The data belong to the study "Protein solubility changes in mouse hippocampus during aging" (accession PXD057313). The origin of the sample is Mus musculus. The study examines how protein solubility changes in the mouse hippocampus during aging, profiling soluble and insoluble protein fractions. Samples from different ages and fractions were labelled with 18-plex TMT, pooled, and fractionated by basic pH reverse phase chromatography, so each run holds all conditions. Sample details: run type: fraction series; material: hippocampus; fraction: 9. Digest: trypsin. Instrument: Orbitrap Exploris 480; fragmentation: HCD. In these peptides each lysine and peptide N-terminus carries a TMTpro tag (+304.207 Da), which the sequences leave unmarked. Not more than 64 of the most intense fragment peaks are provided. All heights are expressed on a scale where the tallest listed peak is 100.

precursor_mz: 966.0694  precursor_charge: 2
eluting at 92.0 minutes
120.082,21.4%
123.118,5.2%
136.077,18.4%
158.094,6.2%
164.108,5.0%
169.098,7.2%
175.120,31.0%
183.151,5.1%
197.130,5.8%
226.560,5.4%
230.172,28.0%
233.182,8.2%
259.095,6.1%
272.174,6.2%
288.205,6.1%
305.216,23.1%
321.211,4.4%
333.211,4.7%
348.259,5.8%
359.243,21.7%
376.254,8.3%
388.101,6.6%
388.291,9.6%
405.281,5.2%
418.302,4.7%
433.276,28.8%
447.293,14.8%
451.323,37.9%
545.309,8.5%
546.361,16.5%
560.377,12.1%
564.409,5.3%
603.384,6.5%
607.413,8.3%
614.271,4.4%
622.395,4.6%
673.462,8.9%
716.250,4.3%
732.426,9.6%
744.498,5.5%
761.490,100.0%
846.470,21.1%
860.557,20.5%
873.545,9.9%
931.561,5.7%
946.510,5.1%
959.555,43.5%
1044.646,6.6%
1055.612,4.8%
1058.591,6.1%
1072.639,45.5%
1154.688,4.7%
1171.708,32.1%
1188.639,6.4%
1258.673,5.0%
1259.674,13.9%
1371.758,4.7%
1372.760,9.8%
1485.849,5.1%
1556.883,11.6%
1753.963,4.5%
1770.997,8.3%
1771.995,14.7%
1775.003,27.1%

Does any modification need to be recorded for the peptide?
No, none.

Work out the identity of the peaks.
175.120 y1 +R
288.205 y2 +L
359.243 y3 +A
545.309 y5 +AD
1058.591 y10
1258.673 y12 +AE
1371.758 y13 +L
376.254 b1 +A
447.293 b2 +A
560.377 b3 +L
673.462 b4 +L
744.498 b5 +A
873.545 b6 +E
158.094 y1-NH3
348.259 a1
305.216 intact tag

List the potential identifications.
AALLAELASLEADALR
Probability correct: 0.99